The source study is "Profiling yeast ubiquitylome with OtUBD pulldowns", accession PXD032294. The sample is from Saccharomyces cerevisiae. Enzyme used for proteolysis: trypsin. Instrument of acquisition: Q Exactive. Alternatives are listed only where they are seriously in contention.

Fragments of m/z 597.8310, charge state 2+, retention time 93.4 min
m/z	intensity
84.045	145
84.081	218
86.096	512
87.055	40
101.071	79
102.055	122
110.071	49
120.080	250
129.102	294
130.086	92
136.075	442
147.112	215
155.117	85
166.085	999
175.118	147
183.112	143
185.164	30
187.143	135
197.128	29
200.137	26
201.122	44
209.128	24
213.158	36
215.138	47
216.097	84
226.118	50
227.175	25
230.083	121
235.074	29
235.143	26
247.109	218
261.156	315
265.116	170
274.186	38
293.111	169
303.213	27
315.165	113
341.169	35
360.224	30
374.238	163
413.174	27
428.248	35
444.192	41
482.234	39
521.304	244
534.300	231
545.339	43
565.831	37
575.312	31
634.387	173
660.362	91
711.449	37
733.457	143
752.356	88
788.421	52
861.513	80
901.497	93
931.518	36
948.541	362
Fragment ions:
y1+ +K 147.112
y2+ +N 261.156
y3+ +L 374.238
y4+ +F 521.304
y5+ +L 634.387
y6+ +V 733.457
y7+ +Q 861.513
y8+ +S 948.541
b2+ +VM[+15.9949] 247.109
y1-H2O+ 129.102
y1-NH3+ 130.086
y8-NH3+ 931.518
b2-CH4SO+ 183.112
b4-H2O+ 444.192
p-CH4SO++ 565.831
int SQV 315.165
int VLF 360.224
int SQVL 428.248
imm(Q-NH3) 84.045
imm(K-NH3) 84.081
imm(L/I) 86.096
imm(N) 87.055
imm(Q) 101.071
imm(F) 120.080
Match: VM[+15.9949]SQVLFLNK - firm, 99%
Molecular formula: C54H91N13O15S
Monoisotopic mass: 1193.6478 Da
Precursor mass error: -0.3 ppm
Source protein: Protein TMA108 (TMA108, P40462)
Position in protein: 702-711
Precursor neutral mass: 1193.647 Da
Order not fixed by the main ion series: V1-M2